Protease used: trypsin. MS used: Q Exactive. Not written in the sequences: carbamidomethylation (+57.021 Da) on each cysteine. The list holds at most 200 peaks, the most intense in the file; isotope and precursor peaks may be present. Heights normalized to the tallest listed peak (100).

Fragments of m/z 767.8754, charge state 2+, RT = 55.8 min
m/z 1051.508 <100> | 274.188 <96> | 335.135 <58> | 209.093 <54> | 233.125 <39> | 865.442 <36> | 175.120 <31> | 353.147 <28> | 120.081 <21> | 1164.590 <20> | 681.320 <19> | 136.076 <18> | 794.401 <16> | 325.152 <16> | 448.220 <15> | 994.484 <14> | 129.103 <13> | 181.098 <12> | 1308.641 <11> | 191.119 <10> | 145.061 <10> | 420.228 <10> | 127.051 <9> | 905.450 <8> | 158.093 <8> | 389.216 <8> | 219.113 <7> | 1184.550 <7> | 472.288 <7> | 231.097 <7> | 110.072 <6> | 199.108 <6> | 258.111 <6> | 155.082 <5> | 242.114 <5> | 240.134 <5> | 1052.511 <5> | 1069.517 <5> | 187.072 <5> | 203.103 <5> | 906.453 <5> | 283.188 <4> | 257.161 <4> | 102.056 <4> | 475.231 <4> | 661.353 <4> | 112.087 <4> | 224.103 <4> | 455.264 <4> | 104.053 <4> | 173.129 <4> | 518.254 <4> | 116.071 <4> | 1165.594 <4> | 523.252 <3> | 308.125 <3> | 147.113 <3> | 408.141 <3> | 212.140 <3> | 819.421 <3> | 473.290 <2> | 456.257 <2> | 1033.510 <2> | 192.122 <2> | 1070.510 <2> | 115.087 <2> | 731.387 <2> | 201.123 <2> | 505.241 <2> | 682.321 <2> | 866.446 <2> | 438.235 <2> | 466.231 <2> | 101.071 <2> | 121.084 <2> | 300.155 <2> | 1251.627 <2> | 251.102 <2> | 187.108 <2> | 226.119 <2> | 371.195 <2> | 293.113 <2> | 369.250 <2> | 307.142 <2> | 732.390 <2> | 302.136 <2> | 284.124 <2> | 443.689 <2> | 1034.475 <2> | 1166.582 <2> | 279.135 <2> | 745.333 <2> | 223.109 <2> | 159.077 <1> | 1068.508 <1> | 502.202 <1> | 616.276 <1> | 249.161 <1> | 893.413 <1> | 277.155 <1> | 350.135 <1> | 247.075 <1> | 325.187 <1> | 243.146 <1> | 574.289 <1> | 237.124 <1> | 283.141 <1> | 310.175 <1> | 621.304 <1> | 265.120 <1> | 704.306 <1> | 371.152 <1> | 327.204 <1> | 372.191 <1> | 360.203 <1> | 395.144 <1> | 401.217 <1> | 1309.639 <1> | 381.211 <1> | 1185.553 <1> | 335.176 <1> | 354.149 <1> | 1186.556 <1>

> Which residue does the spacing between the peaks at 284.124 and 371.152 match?
The peaks are 87.028 apart, matching serine (S) with residue mass 87.032.

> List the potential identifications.
EPGSLGEALYEDVR
Estimated confidence: high
Other candidates: -

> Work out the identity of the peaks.
1051.508 -> y9, 274.188 -> y2, 209.093 -> b2-H2O, 865.442 -> y7, 175.120 -> y1, 353.147 -> b4-H2O, 1164.590 -> y10, 681.320 -> y5, 136.076 -> imm(Y), 794.401 -> y6, 994.484 -> y8, 1308.641 -> y12, 145.061 -> int GS, 127.051 -> int GS-H2O, 158.093 -> y1-NH3, 389.216 -> y3, 199.108 -> a2, 258.111 -> int GEA, 155.082 -> int PG, 242.114 -> int PGS, 1052.511 -> y9 iso1, 187.072 -> int GE, 257.161 -> y2-NH3, 102.056 -> a1, 112.087 -> imm(R-NH3), 224.103 -> int PGS-H2O, 173.129 -> int SL-CO, 518.254 -> y4, 1165.594 -> y10 iso1, 523.252 -> b6-H2O, 408.141 -> int YED, 201.123 -> int SL, 682.321 -> y5 iso1, 866.446 -> y7 iso1, 466.231 -> b5-H2O, 300.155 -> int LGE, 1251.627 -> y11, 371.195 -> int LGEA, 293.113 -> int YE, 284.124 -> b3, 1034.475 -> y9-NH3, 159.077 -> int GE-CO, 249.161 -> int LY-CO, 277.155 -> int LY, 574.289 -> y10-NH3 2+, 265.120 -> int YE-CO, 371.152 -> b4, 372.191 -> y3-NH3, 1309.639 -> y12 iso1, 354.149 -> b4-H2O iso1
Probably co-isolated: AFMDYSSAGMPSIR, 2+, precursor 766.85. Ions: 219.113 -> b2, 472.288 -> y4, 731.387 -> y7, 905.450 -> y9, 1068.508 -> y10